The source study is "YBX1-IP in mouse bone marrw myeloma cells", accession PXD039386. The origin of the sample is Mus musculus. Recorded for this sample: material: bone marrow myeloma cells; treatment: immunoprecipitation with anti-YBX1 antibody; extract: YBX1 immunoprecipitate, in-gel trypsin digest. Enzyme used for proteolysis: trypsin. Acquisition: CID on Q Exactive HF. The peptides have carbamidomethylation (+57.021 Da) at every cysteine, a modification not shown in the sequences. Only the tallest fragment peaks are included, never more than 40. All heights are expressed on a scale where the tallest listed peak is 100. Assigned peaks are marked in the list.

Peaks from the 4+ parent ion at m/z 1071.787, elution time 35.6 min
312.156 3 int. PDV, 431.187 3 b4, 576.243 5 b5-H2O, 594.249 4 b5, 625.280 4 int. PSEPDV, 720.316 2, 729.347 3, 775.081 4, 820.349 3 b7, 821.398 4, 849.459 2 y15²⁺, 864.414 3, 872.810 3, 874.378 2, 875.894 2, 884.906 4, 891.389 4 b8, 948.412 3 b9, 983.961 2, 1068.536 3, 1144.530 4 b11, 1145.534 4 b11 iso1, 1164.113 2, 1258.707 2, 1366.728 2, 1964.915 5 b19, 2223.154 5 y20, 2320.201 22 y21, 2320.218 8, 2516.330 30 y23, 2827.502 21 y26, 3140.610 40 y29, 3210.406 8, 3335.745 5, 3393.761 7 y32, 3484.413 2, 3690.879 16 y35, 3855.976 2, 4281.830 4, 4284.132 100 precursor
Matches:
#1 NTQSYPEAGPVPSEPDVPVPPLEGEVLPHYPESGHVPPLR | very likely
Chemical formula: C194H291N49O61 | Calculated mass: 4283.1175 Da | Explained intensity: 81% | Backbone bonds with an ion: 11 of 39 | Residues whose order the peaks leave open: N1-S4, P6-E7, P10-V11, P12-E14, P15-V17, P18-V19, P21-E25, V26-R40